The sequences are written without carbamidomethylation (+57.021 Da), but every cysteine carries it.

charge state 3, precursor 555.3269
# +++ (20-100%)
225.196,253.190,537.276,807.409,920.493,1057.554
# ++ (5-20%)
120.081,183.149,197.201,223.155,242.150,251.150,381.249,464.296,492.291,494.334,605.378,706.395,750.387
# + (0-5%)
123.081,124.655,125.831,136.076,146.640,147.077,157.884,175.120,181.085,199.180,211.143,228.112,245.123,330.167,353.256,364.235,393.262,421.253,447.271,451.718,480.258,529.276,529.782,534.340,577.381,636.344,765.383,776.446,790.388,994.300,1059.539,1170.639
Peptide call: [+26.0157]-ILAGILHLGNVGFASR (highly likely, 85%)
Mods: an acetaldehyde adduct on the N-terminus
Monoisotopic mass: 1662.9570 Da
Share of listed intensity explained: 80%
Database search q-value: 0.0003
Protein: Unconventional myosin-Va (Myo5a, Q99104)
Location: 328-343
Observed mass: 1662.959 Da
Stretches of unproven order: I1-L2, A3-G4, F13-S15
Matched peaks: 120.08 imm F; 175.12 y(1); 223.16 LH-CO internal; 225.20 a(2); 242.15 LAG internal; 245.12 y(2)-NH3; 251.15 LH internal; 253.19 b(2); 353.26 a(4); 364.24 ILH internal; 381.25 b(4); 421.25 GILH internal; 480.26 y(4); 494.33 b(5); 529.28 y(10) 2+; 529.78 y(10) 2+ M+1; 537.28 y(5); 636.34 y(6); 706.40 y(14) 2+; 750.39 y(7); 790.39 y(8)-NH3; 807.41 y(8); 920.49 y(9); 1057.55 y(10); 1170.64 y(11)

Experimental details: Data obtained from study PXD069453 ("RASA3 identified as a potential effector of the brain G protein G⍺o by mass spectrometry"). The material is from Mus musculus. The peptides come from proteins digested with trypsin. Precursors were fragmented using HCD; instrument: Q Exactive Plus.